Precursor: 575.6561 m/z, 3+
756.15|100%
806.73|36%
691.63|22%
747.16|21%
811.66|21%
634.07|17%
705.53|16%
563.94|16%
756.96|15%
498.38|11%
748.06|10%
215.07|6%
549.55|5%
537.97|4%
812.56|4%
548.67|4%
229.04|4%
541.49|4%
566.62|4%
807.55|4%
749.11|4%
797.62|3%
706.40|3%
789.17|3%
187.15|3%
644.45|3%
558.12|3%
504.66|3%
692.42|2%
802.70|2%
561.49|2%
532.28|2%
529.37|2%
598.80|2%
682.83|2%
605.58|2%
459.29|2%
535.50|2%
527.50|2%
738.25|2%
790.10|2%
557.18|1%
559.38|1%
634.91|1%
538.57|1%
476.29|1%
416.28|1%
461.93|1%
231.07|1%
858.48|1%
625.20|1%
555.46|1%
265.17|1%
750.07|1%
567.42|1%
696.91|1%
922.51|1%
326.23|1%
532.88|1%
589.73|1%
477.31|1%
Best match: LTEDGLTHTLDIIKR
Posterior probability: 99%
Mods: none | Elemental formula: C75H129N21O25 | Calculated monoisotopic mass: 1723.9468 Da | Error: -0.2 ppm | Cleavages seen: 7 of 14
Assignments:
mz,ion
187.15,a2
215.07,b2
498.38,y8++
529.37,y4
541.49,b10++
598.80,b11++
634.07,y11++
644.45,y5
691.63,y12++
747.16,y13-H2O++
756.15,y13++
806.73,y14++

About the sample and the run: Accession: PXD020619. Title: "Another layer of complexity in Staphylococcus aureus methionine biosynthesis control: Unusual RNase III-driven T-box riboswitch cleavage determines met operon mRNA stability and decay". In terms of species, the sample is from Staphylococcus aureus subsp. aureus str. Newman. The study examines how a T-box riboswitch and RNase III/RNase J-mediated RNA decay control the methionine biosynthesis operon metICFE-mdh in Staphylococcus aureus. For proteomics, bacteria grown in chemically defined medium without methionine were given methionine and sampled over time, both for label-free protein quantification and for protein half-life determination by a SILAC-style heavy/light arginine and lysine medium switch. The sample: strain: Newman; material: cells; medium: chemically defined medium without methionine; treatment: methionine addition after methionine deprivation; dose: 10 mM methionine; time: 240 min after methionine addition; method: Orbitrap Elite, label-free. Proteolytic enzyme: trypsin. The method of fragmentation was CID. Fragment masses are of low resolution, good to about 0.5 m/z.